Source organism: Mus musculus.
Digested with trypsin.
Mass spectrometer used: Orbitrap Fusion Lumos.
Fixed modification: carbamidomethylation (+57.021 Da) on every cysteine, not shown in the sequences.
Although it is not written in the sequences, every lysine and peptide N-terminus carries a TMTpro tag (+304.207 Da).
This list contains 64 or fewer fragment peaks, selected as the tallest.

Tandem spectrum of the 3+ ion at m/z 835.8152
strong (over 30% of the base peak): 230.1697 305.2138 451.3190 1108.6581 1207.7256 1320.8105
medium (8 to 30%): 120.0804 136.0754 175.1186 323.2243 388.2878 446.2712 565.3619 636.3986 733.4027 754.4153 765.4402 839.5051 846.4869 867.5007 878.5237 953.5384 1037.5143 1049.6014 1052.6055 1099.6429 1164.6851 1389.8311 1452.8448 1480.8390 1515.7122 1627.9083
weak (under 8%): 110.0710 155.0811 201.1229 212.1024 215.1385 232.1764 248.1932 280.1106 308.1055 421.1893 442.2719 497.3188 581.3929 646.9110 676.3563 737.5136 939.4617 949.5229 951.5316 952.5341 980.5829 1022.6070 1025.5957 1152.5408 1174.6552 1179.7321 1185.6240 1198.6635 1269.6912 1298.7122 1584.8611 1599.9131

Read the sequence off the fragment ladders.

The precursor m/z of 835.8152 at charge 3+ translates to a neutral mass of 2504.424 Da.

y ions read from the C-terminal end; the starting point is water plus a proton (19.018):
y1 451.3190: +432.3012 = K(+304.21)
y2 565.3619: +114.0429 = N
y3 636.3986: +71.0367 = A
y4 765.4402: +129.0416 = E
y5 878.5237: +113.0835 = L/I
y6 1025.5957: +147.0720 = F
y7 1185.6240: +160.0283 = C(+57.02)
y8 1298.7122: +113.0882 = L/I
Whole peptide (MH+) minus the last y ion: 1206.72 = an unassigned stretch

b ions: N-terminus first, starting mass one proton (1.007):
b1 737.5136: +736.5063 = K(+304.21) with the terminal +304.21
b(n) 1108.6581: +371.1445 = an unassigned stretch
b(n) 1207.7256: +99.0675 = V
b(n) 1320.8105: +113.0849 = L/I
b(n) 1480.8390: +160.0285 = C(+57.02)
b(n) 1627.9083: +147.0693 = F

That gives K<371.1445>VLCFLEANK; these steps do not settle the rest. Mass does not tell L from I, so L stands for either.

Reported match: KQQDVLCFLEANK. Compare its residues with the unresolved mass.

QQD weighs 371.144, for the gap of 371.1445.
The whole peptide comes to 2504.424 Da, against 2504.424 measured.

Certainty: secure
Peak identities: 120.0804 is F immonium, 280.1106 is internal-CF-CO, 305.2138 is tag ion, 308.1055 is internal-CF, 421.1893 is internal-LCF, 451.3190 is y1, 497.3188 is b3^2, 565.3619 is y2, 636.3986 is y3, 737.5136 is b1, 765.4402 is y4, 878.5237 is y5, 1025.5957 is y6, 1108.6581 is b4, 1179.7321 is a5, 1185.6240 is y7, 1207.7256 is b5, 1298.7122 is y8, 1320.8105 is b6, 1452.8448 is a7, 1480.8390 is b7, 1599.9131 is a8, 1627.9083 is b8